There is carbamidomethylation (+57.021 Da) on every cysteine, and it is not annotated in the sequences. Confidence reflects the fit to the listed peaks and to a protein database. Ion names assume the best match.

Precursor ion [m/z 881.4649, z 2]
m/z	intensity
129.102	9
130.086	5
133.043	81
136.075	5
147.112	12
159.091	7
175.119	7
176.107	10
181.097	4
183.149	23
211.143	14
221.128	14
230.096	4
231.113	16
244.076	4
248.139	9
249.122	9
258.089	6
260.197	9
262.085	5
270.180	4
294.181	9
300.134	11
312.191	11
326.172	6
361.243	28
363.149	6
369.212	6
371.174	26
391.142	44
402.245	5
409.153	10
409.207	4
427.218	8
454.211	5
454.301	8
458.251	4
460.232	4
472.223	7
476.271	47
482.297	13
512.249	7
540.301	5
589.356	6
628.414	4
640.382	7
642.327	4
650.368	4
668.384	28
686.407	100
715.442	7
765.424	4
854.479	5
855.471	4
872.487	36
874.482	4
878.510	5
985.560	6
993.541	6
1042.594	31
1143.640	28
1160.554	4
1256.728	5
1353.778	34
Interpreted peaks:
m/z 147.112: y1+
m/z 260.197: y2+
m/z 361.243: y3+
m/z 476.271: y4+
m/z 589.356: y5+
m/z 686.407: y6+
m/z 872.487: y7+
m/z 1042.594: y9+
m/z 1143.640: y10+
m/z 1256.728: y11+
m/z 1353.778: y12+
m/z 249.122: b2+
m/z 409.153: b3+
m/z 129.102: y1-H2O+
m/z 130.086: y1-NH3+
m/z 854.479: y7-H2O+
m/z 668.384: y12-H2O++
m/z 231.113: b2-H2O+
m/z 391.142: b3-H2O+
m/z 221.128: a2+
m/z 183.149: internal PL-CO
m/z 211.143: internal PL
m/z 230.096: internal CP-CO
m/z 244.076: internal TC-H2O
m/z 258.089: internal CP
m/z 262.085: internal TC
m/z 294.181: internal PLT-H2O
m/z 312.191: internal PLT
m/z 326.172: internal PIN(deam)
m/z 369.212: internal PLTG
m/z 371.174: internal CPL
m/z 427.218: internal PIN(deam)T
m/z 472.223: internal TCPL
m/z 482.297: internal PLTGL
m/z 512.249: internal WPIN(deam)
m/z 540.301: internal PIN(deam)TL
m/z 133.043: imm(C(cam))
m/z 159.091: imm(W)
Best hit: FTCPLTGLWPIN(deam)TLK - 0.99
Chemical formula: C83H128N18O22S; Precursor mass error: -1.1 ppm; Matched intensity: 83%; Residues the ladder does not order: F1-T2, G7-L8

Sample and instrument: For digestion, trypsin was used.